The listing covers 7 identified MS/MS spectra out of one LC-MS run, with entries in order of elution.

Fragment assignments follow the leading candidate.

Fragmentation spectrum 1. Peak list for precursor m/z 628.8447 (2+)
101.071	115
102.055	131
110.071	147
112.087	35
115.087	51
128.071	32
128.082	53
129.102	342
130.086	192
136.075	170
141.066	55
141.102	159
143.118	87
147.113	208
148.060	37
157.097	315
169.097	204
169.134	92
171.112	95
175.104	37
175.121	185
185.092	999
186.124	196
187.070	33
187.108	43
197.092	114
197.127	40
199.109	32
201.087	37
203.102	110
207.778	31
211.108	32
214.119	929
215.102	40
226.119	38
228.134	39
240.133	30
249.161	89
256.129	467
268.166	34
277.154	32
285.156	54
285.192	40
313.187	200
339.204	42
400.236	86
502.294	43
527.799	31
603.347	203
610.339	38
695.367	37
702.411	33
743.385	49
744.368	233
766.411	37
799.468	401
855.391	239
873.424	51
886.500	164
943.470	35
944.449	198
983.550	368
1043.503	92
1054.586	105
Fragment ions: [(185.09, "b(2)-H2O"), (214.12, "int. AAA"), (256.13, "b(3)-H2O"), (799.47, "y(9)"), (983.55, "y(11)"), (129.10, "y(1)-H2O"), (147.11, "y(1)"), (603.35, "y(7)"), (130.09, "y(1)-NH3"), (886.50, "y(10)"), (203.10, "b(2)"), (1054.59, "y(12)"), (400.24, "y(9)++"), (285.16, "int. AAAA"), (502.29, "y(6)"), (175.10, "a(2)"), (702.41, "y(8)"), (527.80, "y(12)++")]
Leading candidate: TTAPSPVTAAAAAK (confidence 99%)
Elemental formula: C54H93N15O19 | Calculated mass: 1255.6772 Da | Mass error: -1.9 ppm

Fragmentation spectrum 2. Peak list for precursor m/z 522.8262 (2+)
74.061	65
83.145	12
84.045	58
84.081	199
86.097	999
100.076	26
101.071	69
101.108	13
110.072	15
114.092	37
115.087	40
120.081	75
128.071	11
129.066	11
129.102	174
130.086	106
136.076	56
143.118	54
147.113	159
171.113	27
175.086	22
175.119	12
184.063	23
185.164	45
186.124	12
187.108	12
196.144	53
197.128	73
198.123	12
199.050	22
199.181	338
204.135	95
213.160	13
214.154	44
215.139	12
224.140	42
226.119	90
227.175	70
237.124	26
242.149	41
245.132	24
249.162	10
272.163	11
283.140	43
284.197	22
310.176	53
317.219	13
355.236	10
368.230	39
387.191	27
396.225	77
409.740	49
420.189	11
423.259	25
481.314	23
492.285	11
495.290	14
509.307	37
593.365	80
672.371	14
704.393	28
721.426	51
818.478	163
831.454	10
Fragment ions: [(86.10, "immonium L/I"), (199.18, "a(2)"), (84.08, "immonium K-NH3"), (129.10, "y(1)-H2O"), (818.48, "y(7)"), (147.11, "y(1)"), (130.09, "y(1)-NH3"), (226.12, "int. PQ"), (593.37, "y(5)"), (396.23, "int. LPQG"), (227.18, "b(2)"), (101.07, "immonium Q"), (84.05, "immonium Q-NH3"), (136.08, "immonium Y"), (143.12, "int. GI-CO"), (310.18, "y(2)"), (721.43, "y(6)"), (409.74, "y(7)++"), (283.14, "int. PQG"), (509.31, "b(5)"), (704.39, "y(6)-NH3"), (171.11, "int. GI"), (423.26, "y(3)"), (481.31, "a(5)"), (284.20, "int. GIL"), (672.37, "int. PQGILY"), (101.11, "immonium K"), (198.12, "int. PQ-CO"), (492.29, "b(5)-NH3")]
Leading candidate: LLPQGILYK (confidence 99%)
Elemental formula: C51H85N11O12 | Calculated mass: 1043.6379 Da | Mass error: -0.1 ppm

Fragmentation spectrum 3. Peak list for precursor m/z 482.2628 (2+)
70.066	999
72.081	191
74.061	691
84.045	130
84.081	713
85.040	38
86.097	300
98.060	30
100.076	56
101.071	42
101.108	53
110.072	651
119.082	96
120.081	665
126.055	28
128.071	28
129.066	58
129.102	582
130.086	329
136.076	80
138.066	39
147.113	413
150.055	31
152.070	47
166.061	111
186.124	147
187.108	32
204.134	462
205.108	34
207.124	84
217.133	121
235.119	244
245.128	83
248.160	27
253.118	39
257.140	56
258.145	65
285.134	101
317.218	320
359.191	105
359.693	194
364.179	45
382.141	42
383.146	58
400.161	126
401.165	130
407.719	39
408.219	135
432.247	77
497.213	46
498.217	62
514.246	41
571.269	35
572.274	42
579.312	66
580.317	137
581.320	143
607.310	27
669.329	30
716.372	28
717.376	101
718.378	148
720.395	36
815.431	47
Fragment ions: [(84.08, "immonium K-NH3"), (74.06, "immonium T"), (129.10, "y(1)-H2O"), (147.11, "y(1)"), (130.09, "y(1)-NH3"), (86.10, "immonium L/I"), (72.08, "immonium V"), (101.11, "immonium K"), (720.40, "y(6)"), (716.37, "b(7)"), (607.31, "y(5)"), (248.16, "y(2)")]
Leading candidate: SGVLDMLTK (confidence 90%)
Elemental formula: C41H74N10O14S | Calculated mass: 962.5107 Da | Mass error: +0.4 ppm

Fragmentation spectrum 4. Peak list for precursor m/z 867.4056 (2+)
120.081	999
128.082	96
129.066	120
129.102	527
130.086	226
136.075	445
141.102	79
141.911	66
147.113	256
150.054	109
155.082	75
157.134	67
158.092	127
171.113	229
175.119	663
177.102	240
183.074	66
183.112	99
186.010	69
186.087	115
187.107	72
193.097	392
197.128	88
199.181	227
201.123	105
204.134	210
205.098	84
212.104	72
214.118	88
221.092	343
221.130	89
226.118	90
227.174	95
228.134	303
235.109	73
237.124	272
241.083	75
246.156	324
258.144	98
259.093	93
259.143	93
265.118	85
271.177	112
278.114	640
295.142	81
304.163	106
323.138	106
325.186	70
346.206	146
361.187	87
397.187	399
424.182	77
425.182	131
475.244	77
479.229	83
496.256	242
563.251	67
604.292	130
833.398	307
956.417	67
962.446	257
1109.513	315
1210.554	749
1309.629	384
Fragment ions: [(120.08, "immonium F"), (1210.55, "y(10)"), (278.11, "b(3)"), (129.10, "y(1)-H2O"), (136.08, "immonium Y"), (397.19, "a(4)"), (193.10, "a(2)"), (1309.63, "y(11)"), (221.09, "b(2)"), (1109.51, "y(9)"), (833.40, "y(7)"), (962.45, "y(8)"), (147.11, "y(1)"), (177.10, "int. GF-CO"), (130.09, "y(1)-NH3"), (346.21, "y(3)"), (425.18, "b(4)"), (604.29, "y(5)"), (304.16, "int. GFV"), (201.12, "int. VT"), (183.11, "int. VT-H2O"), (258.14, "y(2)-NH3"), (259.09, "int. EE"), (205.10, "int. GF"), (475.24, "y(4)"), (241.08, "int. EE-H2O")]
Leading candidate: GYGFVTFETQEEAQK (confidence 99%)
Elemental formula: C78H112N18O27 | Calculated mass: 1732.7944 Da | Mass error: +1.3 ppm

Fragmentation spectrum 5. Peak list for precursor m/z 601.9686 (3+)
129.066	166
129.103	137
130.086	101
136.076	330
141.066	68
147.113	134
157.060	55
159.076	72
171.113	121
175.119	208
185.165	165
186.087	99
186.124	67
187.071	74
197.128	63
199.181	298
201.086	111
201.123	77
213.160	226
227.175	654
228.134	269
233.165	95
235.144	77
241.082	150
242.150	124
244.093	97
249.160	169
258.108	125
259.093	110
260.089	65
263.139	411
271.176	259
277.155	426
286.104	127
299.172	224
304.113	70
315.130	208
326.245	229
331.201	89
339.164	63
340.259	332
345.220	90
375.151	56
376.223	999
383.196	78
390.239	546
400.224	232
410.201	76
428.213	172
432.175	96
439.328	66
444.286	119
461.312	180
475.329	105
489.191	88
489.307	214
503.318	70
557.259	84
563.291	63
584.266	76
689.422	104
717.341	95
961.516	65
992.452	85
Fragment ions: [(136.08, "immonium Y"), (400.22, "y(3)"), (175.12, "y(1)"), (992.45, "y(8)"), (260.09, "b(3)"), (563.29, "y(4)")]
Leading candidate: SDGLAGVVIADNEYPQR (confidence 90%)
Elemental formula: C77H122N22O28 | Calculated mass: 1802.8799 Da | Mass error: +2.3 ppm

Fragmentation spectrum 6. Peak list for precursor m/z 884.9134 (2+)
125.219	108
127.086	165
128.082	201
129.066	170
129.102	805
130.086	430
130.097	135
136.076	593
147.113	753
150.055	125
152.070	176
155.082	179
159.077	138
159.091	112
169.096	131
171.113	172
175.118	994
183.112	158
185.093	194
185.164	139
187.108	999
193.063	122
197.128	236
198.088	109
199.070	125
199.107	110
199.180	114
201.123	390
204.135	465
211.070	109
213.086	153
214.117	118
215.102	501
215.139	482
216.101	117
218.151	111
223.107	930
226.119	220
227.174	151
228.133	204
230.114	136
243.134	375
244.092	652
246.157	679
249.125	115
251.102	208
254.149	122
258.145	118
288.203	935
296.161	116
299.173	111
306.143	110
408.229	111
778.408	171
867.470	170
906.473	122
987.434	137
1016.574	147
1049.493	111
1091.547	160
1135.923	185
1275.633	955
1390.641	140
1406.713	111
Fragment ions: [(175.12, "y(1)"), (1275.63, "y(11)"), (288.20, "y(2)"), (223.11, "a(2)"), (136.08, "immonium Y"), (251.10, "b(2)"), (778.41, "y(6)"), (1091.55, "y(9)"), (1390.64, "y(12)"), (906.47, "y(7)")]
Leading candidate: SYQDPSNAQFLDDIR (confidence 99%)
Elemental formula: C76H113N21O28 | Calculated mass: 1767.8064 Da | Mass error: +3.3 ppm

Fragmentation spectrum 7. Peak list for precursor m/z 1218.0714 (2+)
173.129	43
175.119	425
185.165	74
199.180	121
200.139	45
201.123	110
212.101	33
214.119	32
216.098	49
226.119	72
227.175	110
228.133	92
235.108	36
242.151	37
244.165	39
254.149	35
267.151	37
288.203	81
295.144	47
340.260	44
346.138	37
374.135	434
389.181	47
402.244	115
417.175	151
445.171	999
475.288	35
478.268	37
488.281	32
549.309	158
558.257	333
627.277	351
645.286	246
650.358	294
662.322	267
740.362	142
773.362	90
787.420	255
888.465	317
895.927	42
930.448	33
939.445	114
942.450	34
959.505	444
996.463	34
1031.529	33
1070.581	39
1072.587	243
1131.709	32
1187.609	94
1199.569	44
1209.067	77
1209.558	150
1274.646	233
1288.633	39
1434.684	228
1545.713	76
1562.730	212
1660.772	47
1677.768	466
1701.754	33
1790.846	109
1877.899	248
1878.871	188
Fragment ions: [(445.17, "b(4)"), (1677.77, "y(14)"), (959.51, "y(8)"), (374.14, "b(3)"), (175.12, "y(1)"), (627.28, "b(6)-H2O"), (558.26, "b(5)"), (888.47, "y(7)"), (650.36, "y(5)"), (787.42, "y(6)"), (1877.90, "y(16)"), (645.29, "b(6)"), (1072.59, "y(9)"), (1274.65, "y(11)"), (1434.68, "y(12)"), (1562.73, "y(13)"), (549.31, "y(4)"), (417.18, "a(4)"), (1209.56, "precursor-NH3++"), (740.36, "b(7)-H2O"), (402.24, "y(3)"), (939.45, "y(16)++"), (201.12, "int. LS"), (1790.85, "y(15)"), (1187.61, "y(10)"), (228.13, "int. NI"), (773.36, "y(13)-NH3++"), (288.20, "y(2)"), (1209.07, "precursor-H2O++"), (1545.71, "y(13)-NH3"), (200.14, "int. NI-CO"), (173.13, "int. LS-CO"), (895.93, "y(15)++"), (346.14, "a(3)"), (930.45, "y(16)-H2O++")]
Leading candidate: (pyro)-QDFALSIDQC(cam)SDIATHTFNIR (confidence 99%)
Elemental formula: C105H159N29O36S | Calculated mass: 2434.1223 Da | Mass error: +2.4 ppm

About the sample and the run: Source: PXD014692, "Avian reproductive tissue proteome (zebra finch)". Sample species: Taeniopygia guttata. The sample: run type: fraction series; extract: RIPA buffer protein extract, SDS-PAGE in-gel tryptic digest. The proteins were cleaved with trypsin. The spectra come from Q Exactive, and fragmentation was by HCD.